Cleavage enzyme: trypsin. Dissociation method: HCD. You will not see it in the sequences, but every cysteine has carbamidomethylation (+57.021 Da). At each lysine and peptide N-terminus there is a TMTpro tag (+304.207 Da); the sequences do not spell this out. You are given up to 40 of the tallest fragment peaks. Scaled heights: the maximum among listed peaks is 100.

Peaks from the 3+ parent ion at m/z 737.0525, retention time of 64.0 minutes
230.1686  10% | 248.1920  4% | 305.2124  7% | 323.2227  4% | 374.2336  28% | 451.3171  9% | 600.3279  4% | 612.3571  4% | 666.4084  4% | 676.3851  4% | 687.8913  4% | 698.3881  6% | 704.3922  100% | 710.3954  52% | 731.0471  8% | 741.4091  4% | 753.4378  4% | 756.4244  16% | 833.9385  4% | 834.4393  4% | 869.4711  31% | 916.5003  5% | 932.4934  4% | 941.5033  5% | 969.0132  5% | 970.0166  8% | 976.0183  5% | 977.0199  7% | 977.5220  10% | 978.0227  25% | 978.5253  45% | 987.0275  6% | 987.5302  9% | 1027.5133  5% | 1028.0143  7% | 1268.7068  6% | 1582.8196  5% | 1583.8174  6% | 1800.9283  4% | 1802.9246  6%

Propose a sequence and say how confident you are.
S(ph)PESRPGVVYSNTK (prob. 99%)

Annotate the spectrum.
305.2124  whole tag
451.3171  y1
600.3279  b3-98
666.4084  y3
704.3922  prec-98^3
731.0471  prec-18^3
753.4378  y4
756.4244  y11^2
869.4711  y13^2
916.5003  y5
1268.7068  y9

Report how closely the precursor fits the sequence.
With a calculated m/z of 737.0552, the error comes to -3.6 ppm.

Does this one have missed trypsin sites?
Zero.

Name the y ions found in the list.
y1, y3, y4, y5, y9, y11 and y13.